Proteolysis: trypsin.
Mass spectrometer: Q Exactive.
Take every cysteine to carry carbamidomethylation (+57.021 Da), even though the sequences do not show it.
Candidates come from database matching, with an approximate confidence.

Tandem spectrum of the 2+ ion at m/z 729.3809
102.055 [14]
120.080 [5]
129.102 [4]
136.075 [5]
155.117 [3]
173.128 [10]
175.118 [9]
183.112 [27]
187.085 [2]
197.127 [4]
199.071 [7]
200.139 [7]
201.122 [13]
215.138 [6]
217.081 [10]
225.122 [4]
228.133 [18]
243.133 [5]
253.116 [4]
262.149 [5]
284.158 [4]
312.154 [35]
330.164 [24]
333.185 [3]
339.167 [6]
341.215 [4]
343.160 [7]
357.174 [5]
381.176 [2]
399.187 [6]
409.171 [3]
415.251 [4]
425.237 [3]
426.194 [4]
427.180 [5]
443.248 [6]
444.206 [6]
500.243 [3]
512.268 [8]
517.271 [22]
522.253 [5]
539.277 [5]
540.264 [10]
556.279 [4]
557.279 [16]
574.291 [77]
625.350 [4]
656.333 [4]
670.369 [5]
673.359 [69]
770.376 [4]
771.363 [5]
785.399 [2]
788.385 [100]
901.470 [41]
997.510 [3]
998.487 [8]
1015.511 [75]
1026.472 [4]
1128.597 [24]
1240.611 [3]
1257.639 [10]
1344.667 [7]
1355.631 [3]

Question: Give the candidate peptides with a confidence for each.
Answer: LSELNIDVGPSASR
Match probability: 0.99
Competing matches: none in contention

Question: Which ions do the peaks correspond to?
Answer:
102.055	Imm-E
173.128	a2+
175.118	y1+
183.112	b2-H2O+
199.071	int. SE-H2O
200.139	int. LN-CO
201.122	b2+
215.138	int. EL-CO
217.081	int. SE
225.122	int. EL-H2O
228.133	int. LN
243.133	int. EL
262.149	y2+
312.154	b3-H2O+
330.164	b3+
333.185	y3+
339.167	int. ELN-H2O
341.215	int. LNI
343.160	int. NID
357.174	int. ELN
415.251	a4+
425.237	b4-H2O+
443.248	b4+
444.206	int. SELN
500.243	y5-NH3+
517.271	y5+
539.277	b5-H2O+
540.264	b5-NH3+
556.279	y6-H2O+
574.291	y6+
656.333	y7-NH3+
670.369	b6+
673.359	y7+
770.376	y8-H2O+
771.363	y8-NH3+
785.399	b7+
788.385	y8+
901.470	y9+
997.510	y10-H2O+
998.487	y10-NH3+
1015.511	y10+
1128.597	y11+
1240.611	y12-NH3+
1257.639	y12+
1344.667	y13+

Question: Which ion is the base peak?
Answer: The annotation at m/z 788.385 is y8+, which stands for the last 8 residues (DVGPSASR), charge 1+.

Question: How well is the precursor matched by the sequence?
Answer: Theoretical m/z 729.3834; mass error -3.4 ppm.

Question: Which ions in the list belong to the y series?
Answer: y1, y2, y3, y5, y6, y7, y8, y9, y10, y11, y12 and y13.